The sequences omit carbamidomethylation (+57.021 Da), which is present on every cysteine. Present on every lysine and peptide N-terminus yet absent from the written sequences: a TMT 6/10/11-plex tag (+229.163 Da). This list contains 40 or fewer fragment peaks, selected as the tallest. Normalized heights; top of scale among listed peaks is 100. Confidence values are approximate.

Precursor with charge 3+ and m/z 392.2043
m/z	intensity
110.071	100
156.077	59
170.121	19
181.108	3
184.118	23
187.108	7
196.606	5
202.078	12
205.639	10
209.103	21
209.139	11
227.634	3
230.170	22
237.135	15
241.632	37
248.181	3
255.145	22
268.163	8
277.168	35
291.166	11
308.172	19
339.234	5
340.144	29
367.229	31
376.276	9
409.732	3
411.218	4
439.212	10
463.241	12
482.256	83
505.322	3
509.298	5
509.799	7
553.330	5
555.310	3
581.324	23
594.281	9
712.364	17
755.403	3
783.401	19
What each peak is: {"H immonium": 110.071, "y1": 156.077, "int. AH-CO": 181.108, "b1++": 184.118, "y3++": 196.606, "int. AH": 209.103, "tag ion": 230.170, "y2-H2O": 237.135, "b2++": 241.632, "y2": 255.145, "b3++": 291.166, "int. AHV": 308.172, "a1": 339.234, "int. MAH": 340.144, "b1": 367.229, "int. VMAH": 439.212, "y4": 463.241, "b2": 482.256, "a3": 553.330, "b3": 581.324, "y5": 594.281, "b4": 712.364, "a5": 755.403, "b5": 783.401}
Proposed peptides: {"HDVMAHVH": 0.99}
Formula: C48[13C]4H80N15[15N]O13S
Theoretical neutral mass: 1173.5916 Da
Error: -0.5 ppm
Share of listed intensity explained: 80%
Termini: one end was not made by the enzyme

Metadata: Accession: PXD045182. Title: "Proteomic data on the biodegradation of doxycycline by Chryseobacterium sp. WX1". Taxon: Chryseobacterium sp. P567. Peptides were generated by digestion with trypsin. Precursors were fragmented using HCD; instrument: Orbitrap Exploris 480.